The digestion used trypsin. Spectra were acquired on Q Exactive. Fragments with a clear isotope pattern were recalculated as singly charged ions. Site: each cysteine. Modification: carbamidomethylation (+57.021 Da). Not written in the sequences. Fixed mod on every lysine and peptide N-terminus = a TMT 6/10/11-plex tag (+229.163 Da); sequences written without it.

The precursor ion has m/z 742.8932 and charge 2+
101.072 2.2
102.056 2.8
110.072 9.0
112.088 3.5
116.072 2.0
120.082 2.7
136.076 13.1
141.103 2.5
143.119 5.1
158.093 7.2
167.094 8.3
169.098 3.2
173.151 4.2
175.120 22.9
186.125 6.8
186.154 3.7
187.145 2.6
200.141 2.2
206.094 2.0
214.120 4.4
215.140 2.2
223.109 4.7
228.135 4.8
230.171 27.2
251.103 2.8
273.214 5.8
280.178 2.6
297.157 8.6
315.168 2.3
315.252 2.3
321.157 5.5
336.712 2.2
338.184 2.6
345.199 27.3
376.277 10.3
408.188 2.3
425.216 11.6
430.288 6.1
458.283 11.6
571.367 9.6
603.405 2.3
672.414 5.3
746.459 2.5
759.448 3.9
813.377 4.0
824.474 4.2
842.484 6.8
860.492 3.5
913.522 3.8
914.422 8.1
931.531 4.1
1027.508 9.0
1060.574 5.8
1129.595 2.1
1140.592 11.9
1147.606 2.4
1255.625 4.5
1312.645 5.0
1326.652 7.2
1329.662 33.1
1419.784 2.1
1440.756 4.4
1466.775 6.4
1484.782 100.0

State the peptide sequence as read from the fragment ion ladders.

Neutral mass 1483.772 Da (precursor m/z 742.8932, 2+).

The y ions, taken from the C-terminus, build up from water plus a proton (19.018):
y1 175.120: +156.102 = R
y2 338.184: +163.064 = Y
y3 425.216: +87.032 = S
y ion 813.377: +388.161 = a gap (residues unknown)
y ion 914.422: +101.045 = T
y ion 1027.508: +113.086 = L/I
y ion 1140.592: +113.084 = L/I
Subtract the last y ion from the whole peptide (MH+): 344.19 = D with the terminal +229.16

The b series is read from the N-terminus and starts from a proton (1.007):
b1 345.199: +344.192 = D with the terminal +229.16
b2 458.283: +113.084 = L/I
b3 571.367: +113.084 = L/I
b4 672.414: +101.047 = T
b5 759.448: +87.034 = S
b6 860.492: +101.044 = T
b7 931.531: +71.039 = A
b8 1060.574: +129.043 = E
b9 1147.606: +87.032 = S
Last b ion to whole peptide (MH+, less water): 319.16 = possibly R + Y

The spectrum is assigned to DILTSTAESYR, calculated mass 1483.772 Da. Telling L from I takes more than these masses.

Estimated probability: 99%
Labelled peaks:
Imm-E: 102.056
Imm-R-NH3: 112.088
Imm-Y: 136.076
y1-NH3+: 158.093
y1+: 175.120
whole tag: 230.171
y2-NH3+: 321.157
y2+: 338.184
b1+: 345.199
y3-NH3+: 408.188
y3+: 425.216
a2+: 430.288
b2+: 458.283
b3+: 571.367
b4+: 672.414
b5+: 759.448
y7+: 813.377
b6-H2O+: 842.484
b6+: 860.492
b7-H2O+: 913.522
y8+: 914.422
b7+: 931.531
y9+: 1027.508
b8+: 1060.574
b9-H2O+: 1129.595
y10+: 1140.592
b9+: 1147.606
parent+: 1484.782